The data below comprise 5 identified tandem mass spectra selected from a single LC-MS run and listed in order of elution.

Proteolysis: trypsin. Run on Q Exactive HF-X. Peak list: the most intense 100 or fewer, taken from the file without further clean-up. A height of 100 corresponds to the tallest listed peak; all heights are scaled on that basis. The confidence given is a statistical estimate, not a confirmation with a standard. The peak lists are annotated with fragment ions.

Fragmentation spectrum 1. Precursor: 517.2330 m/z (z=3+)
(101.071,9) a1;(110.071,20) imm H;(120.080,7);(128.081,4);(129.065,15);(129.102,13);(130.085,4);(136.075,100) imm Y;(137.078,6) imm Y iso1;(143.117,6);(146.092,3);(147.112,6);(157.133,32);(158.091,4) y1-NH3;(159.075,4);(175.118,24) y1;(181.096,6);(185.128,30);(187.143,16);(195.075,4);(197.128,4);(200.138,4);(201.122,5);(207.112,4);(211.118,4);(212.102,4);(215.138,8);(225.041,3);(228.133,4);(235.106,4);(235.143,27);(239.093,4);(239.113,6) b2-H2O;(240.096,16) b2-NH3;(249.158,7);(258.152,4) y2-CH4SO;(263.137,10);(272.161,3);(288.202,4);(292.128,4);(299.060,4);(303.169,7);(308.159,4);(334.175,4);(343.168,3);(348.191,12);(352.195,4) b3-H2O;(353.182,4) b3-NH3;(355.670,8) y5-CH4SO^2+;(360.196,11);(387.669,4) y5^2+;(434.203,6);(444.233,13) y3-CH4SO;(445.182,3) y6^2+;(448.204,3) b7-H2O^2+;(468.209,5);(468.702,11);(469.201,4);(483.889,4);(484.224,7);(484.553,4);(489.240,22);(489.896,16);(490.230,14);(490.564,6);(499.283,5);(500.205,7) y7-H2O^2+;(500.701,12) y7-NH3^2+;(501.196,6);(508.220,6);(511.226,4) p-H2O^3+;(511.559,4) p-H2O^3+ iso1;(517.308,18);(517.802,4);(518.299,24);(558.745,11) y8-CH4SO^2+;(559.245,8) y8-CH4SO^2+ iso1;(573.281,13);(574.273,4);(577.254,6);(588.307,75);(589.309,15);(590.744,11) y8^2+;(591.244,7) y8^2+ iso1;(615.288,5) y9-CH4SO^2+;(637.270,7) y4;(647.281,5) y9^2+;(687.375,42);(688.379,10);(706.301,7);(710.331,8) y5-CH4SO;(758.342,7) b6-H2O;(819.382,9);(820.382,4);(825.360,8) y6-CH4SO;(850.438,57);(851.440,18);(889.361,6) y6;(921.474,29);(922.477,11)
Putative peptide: QQLYQDHEWM[Oxidation]R
Estimated confidence: 99%
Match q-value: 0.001

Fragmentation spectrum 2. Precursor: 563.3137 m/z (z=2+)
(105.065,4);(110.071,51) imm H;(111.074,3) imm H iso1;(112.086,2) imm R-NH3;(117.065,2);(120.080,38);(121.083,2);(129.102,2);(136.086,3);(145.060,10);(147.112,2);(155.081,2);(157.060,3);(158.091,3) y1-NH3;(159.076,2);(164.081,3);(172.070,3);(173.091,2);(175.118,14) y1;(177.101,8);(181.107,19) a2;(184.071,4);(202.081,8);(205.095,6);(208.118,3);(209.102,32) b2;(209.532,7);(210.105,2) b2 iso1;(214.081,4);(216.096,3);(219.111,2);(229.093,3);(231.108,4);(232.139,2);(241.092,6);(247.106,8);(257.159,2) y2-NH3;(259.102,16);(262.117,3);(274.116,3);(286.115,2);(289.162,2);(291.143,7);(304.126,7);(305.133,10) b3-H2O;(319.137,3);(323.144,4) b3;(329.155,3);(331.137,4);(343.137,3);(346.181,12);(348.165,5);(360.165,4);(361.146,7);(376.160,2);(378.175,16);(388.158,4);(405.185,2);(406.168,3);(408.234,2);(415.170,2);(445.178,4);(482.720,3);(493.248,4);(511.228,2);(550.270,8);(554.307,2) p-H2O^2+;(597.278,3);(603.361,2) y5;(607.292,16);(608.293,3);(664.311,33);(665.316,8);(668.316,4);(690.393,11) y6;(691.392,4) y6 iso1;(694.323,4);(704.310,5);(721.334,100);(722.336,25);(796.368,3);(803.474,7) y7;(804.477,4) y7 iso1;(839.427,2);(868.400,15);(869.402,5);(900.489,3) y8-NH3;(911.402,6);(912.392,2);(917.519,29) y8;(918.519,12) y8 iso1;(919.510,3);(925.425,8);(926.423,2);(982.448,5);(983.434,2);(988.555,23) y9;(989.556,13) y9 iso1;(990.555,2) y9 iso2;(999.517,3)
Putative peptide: HANISVMVVR
Estimated confidence: 99%
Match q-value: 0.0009

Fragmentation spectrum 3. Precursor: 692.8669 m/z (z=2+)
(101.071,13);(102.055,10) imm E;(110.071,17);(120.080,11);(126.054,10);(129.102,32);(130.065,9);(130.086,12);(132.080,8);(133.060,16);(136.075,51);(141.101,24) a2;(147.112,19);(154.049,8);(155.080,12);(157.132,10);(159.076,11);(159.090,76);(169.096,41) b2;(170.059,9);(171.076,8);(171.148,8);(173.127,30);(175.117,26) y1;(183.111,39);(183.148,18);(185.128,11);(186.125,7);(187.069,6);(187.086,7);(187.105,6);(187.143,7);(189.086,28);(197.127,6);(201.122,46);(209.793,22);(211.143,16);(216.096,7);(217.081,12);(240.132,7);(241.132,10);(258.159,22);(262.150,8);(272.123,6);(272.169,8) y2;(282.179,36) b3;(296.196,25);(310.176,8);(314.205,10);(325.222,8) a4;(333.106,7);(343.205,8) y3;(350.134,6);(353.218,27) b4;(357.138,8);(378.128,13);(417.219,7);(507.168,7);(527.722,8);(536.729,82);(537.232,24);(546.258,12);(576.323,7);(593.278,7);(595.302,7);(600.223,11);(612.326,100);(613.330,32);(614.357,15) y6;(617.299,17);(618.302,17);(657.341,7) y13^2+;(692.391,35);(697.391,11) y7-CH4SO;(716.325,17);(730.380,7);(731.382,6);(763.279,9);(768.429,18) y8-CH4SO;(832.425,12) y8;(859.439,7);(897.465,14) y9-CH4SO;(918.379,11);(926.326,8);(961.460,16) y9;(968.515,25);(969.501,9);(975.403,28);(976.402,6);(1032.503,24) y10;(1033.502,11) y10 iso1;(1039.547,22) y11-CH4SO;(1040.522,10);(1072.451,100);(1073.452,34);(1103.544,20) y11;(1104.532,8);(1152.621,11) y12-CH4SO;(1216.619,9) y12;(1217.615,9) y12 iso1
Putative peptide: APLAAEAM[Oxidation]GITAPR
Estimated confidence: 99%
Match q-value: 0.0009

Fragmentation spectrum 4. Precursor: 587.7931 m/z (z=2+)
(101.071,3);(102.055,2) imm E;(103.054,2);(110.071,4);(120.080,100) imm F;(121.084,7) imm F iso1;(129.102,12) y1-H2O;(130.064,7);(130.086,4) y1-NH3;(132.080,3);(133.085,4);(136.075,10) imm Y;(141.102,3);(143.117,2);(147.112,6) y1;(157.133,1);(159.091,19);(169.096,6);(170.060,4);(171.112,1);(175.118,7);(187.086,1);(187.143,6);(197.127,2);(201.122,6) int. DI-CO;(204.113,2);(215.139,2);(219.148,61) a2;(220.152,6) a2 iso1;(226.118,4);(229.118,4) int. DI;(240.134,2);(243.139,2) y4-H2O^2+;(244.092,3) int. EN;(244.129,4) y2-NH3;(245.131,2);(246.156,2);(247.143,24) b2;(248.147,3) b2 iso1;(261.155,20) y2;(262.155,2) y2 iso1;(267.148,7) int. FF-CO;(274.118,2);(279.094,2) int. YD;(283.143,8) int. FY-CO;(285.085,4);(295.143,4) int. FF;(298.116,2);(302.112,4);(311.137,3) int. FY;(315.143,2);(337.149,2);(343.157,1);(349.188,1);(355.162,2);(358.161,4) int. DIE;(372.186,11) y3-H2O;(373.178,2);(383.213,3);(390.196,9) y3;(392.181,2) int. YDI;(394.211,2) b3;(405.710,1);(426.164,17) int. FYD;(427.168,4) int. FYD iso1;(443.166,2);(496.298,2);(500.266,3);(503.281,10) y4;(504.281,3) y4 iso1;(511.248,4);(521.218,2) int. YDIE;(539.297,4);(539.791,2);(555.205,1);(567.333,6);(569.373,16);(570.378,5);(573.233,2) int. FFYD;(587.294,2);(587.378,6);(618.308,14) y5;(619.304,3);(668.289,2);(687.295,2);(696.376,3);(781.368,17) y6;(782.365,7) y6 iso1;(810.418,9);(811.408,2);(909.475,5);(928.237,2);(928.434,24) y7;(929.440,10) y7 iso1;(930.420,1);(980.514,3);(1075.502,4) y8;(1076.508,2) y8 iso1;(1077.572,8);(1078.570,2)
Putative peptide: VFFYDIENK
Estimated confidence: 99%
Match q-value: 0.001
Likely also present: WDWQAPAVNEALHAR (3+, m/z 588.63): y1 175.118, y2 246.156, b2 302.112, y3 383.213, y4 496.298, y5 567.333, y6 696.376, y7 810.418, y10 1077.572

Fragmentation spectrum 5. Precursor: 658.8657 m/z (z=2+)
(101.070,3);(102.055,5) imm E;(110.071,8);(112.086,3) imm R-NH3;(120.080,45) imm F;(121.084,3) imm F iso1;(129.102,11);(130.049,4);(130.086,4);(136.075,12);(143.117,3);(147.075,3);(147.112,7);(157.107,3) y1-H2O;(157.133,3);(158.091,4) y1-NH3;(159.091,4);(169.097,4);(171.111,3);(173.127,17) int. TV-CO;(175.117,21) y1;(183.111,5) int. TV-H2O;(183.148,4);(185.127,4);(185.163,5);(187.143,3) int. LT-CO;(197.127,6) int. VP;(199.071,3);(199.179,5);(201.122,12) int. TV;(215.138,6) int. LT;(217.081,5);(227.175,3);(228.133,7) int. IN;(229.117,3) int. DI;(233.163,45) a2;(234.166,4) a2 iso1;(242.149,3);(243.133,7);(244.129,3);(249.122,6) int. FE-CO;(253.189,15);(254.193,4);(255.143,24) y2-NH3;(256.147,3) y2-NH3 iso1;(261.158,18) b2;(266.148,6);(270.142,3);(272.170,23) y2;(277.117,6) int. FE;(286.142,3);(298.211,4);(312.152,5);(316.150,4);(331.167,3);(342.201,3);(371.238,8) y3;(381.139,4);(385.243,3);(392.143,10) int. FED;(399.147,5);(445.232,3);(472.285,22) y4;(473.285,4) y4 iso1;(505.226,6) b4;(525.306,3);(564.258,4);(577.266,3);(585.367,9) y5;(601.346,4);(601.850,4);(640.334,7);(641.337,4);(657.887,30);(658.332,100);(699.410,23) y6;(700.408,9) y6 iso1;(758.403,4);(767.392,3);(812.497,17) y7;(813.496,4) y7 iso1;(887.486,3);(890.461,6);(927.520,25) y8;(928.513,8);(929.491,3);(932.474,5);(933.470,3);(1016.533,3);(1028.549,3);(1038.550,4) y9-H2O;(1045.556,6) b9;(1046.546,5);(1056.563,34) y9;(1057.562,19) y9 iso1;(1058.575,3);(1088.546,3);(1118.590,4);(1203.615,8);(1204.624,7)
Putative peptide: IFEDINLTVPR
Estimated confidence: 99%
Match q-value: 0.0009